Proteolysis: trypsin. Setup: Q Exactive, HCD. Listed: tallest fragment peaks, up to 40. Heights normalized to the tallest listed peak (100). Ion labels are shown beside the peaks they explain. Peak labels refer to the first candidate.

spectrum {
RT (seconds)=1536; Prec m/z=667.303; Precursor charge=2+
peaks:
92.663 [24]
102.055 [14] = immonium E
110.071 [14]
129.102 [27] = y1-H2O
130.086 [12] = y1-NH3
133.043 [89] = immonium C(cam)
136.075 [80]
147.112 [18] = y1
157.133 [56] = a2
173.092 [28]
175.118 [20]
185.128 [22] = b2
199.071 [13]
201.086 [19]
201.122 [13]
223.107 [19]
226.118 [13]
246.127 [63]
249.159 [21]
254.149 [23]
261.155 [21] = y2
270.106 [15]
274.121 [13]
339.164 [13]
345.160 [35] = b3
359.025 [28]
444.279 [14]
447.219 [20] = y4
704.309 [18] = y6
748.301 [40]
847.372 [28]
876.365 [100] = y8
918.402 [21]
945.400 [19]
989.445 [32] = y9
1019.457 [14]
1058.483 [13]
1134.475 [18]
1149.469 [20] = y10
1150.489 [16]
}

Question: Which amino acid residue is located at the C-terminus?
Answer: K = lysine.

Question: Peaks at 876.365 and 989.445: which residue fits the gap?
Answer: The spacing of 113.080 matches leucine or isoleucine (L/I), whose residue mass is 113.084.

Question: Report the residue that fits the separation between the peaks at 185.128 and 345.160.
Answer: The gap equals 160.032 and corresponds to cysteine (C) with carbamidomethylation, which has a residue mass of 160.031.

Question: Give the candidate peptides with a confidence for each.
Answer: ALC[Carbamidomethyl]IGDEQGENK, 0.99

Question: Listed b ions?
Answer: b2 and b3.

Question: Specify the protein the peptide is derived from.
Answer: Lactotransferrin (LTF, P02788), residues 524 to 535.